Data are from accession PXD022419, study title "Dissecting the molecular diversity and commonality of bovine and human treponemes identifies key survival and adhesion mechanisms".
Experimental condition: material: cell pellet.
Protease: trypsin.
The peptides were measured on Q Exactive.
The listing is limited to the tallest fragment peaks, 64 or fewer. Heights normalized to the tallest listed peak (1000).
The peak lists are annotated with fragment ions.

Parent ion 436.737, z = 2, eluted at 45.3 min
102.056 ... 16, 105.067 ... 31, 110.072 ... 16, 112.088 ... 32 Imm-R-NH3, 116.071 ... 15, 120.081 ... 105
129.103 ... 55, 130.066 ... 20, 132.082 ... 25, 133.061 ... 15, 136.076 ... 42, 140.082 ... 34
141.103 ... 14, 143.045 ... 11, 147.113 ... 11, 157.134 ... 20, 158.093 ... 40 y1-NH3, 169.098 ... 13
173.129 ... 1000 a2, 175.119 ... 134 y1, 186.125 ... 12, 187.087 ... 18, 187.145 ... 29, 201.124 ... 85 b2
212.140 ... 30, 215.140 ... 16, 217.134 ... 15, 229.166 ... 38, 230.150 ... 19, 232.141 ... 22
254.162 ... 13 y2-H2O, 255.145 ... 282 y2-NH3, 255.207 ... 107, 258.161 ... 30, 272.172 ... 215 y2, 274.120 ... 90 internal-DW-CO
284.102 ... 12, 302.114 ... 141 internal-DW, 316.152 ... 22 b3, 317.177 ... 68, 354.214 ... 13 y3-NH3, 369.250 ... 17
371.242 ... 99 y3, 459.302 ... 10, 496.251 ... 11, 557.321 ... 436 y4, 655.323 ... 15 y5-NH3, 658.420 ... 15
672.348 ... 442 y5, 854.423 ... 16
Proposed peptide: SIDWVPR
Probability: 99%
Bonds covered: 5 of 6
Precursor neutral mass: 871.459 Da
Stretches of unproven order: S1-I2